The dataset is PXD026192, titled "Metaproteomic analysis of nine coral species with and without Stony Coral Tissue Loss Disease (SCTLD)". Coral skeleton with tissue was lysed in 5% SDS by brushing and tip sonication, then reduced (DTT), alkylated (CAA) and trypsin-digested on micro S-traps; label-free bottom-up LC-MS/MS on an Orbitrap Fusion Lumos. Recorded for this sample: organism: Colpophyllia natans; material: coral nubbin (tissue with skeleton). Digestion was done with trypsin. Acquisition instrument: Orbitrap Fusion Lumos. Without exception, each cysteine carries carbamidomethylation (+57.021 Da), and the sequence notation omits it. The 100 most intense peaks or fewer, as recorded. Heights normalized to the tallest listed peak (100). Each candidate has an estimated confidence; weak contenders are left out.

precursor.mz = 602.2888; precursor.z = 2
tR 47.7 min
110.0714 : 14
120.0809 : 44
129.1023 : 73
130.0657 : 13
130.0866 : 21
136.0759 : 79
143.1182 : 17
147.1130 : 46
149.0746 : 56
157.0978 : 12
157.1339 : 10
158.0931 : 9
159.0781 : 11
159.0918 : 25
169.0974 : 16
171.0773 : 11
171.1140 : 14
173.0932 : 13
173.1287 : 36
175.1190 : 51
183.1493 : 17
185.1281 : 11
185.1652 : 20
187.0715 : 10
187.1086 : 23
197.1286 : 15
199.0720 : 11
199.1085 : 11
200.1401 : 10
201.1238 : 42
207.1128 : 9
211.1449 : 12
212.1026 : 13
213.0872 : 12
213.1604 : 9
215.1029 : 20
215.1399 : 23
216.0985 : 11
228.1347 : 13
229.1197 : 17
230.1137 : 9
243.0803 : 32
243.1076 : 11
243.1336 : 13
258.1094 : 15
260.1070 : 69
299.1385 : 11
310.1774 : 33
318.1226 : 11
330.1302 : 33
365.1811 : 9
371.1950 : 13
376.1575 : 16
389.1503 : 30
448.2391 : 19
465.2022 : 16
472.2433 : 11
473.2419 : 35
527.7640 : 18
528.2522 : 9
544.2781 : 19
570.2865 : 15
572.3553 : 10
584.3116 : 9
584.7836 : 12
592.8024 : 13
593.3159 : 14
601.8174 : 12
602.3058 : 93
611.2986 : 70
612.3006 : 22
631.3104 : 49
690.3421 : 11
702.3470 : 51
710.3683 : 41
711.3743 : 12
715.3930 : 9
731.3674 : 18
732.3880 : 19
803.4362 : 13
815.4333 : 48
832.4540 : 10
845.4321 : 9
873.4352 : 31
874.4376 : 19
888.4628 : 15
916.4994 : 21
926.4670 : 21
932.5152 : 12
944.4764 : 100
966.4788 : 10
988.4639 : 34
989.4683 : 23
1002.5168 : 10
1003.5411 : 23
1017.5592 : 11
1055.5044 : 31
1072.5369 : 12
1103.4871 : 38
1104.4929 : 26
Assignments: y(1) +K 147.1130, y(2) +Y 310.1774, y(3) +Y 473.2419, y(4) +A 544.2781, y(5) +S 631.3104, y(6) +A 702.3470, y(7) +L 815.4333, y(8) +E 944.4764, y(9) +Q 1072.5369, b(2) +MQ 260.1070, b(3) +E 389.1503, y(1)-18 129.1023, y(1)-17 130.0866, y(8)-18 926.4670, y(9)-17 1055.5044, y(9)-18^2+ 527.7640, y(9)-17^2+ 528.2522, b(2)-17 243.0803, internal ASA-18 212.1026, internal ASA 230.1137, internal QEL 371.1950, Y immonium 136.0759
Putative peptide: MQELASAYYK
How sure: 0.90
Molecular formula: C54H82N12O17S; Backbone bonds with an ion: 9 of 9; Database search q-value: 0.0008; Measured neutral mass: 1202.563 Da; Order not shown by the fragments: none